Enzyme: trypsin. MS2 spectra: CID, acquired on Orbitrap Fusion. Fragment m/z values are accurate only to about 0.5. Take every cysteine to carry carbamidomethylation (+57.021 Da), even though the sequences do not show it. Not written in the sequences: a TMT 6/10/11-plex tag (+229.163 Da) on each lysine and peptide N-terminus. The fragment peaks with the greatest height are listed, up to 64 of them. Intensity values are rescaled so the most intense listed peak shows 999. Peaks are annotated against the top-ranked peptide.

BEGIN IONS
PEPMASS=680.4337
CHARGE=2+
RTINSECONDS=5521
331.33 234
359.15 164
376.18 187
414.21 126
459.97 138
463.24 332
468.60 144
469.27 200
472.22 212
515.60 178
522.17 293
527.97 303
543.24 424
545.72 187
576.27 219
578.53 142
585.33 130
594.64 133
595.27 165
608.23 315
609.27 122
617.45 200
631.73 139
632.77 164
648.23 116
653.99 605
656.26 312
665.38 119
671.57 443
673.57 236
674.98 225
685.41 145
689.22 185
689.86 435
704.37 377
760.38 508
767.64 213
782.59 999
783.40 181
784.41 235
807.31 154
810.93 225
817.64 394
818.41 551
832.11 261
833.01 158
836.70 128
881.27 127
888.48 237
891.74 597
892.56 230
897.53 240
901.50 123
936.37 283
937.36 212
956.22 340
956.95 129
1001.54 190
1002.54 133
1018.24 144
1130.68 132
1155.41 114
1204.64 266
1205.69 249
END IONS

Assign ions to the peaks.
359.15 [b1], 376.18 [y1], 463.24 [y2], 472.22 [b2], 543.24 [b3], 576.27 [y3], 656.26 [b4], 671.57 [parent-H2O^2+], 704.37 [y4], 784.41 [b5], 817.64 [y5], 888.48 [y6], 897.53 [b6], 1001.54 [y7], 1002.54 [y7 13C]

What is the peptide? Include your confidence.
ELAIQISK (confidence 0.99)

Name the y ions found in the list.
y1, y2, y3, y4, y5, y6 and y7.

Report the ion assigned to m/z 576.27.
m/z 576.27 is due to y3, that is, the last 3 residues (ISK), charge 1+.

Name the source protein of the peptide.
Integrin alpha-1 (ITGA1, P56199), residues 1126 to 1133.